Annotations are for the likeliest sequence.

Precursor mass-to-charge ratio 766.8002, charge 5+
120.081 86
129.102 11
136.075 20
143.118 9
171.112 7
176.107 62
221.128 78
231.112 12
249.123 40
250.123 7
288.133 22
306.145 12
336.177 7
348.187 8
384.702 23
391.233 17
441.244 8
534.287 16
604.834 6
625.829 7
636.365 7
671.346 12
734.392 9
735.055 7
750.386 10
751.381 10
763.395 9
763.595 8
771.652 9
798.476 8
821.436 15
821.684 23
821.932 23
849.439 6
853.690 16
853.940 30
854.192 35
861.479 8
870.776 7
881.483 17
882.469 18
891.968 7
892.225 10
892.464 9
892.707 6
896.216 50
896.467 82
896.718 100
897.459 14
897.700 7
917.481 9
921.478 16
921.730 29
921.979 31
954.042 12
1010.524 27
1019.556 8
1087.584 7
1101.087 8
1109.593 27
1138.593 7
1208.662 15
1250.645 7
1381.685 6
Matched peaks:
imm F: 120.081
y1-H2O: 129.102
imm Y: 136.075
int(GL-CO): 143.118
int(GL): 171.112
a2: 221.128
b2-H2O: 231.112
b2: 249.123
b3-H2O: 288.133
b3: 306.145
y6++: 336.177
y3: 348.187
y7++: 384.702
y8++: 441.244
y5: 534.287
y11++: 604.834
y18+++: 636.365
y6: 671.346
y20+++: 734.392
y7-H2O: 750.386
prec-NH3^5: 763.395
prec-NH3^5 13C: 763.595
y16++: 861.479
y8: 881.483
y18++: 954.042
y9: 1010.524
y19++: 1019.556
y20++: 1101.087
y10: 1109.593
y11: 1208.662
Best candidate: FTGLESIFRAVNYMYMGKNTGKIVVELPHSVNSK, highly likely
Calculated mass: 3828.9695 Da; Intensity explained: 44%; Bonds covered: 14 of 33; Protein's organism: Homo sapiens; Residues whose order the peaks leave open: F1-T2, L4-M14, G17-K18, N19-I23, S30-V31, N32-K34

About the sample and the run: Sample from Homo sapiens. Peptides were produced with trypsin as the protease. Note that fragmentation was by HCD.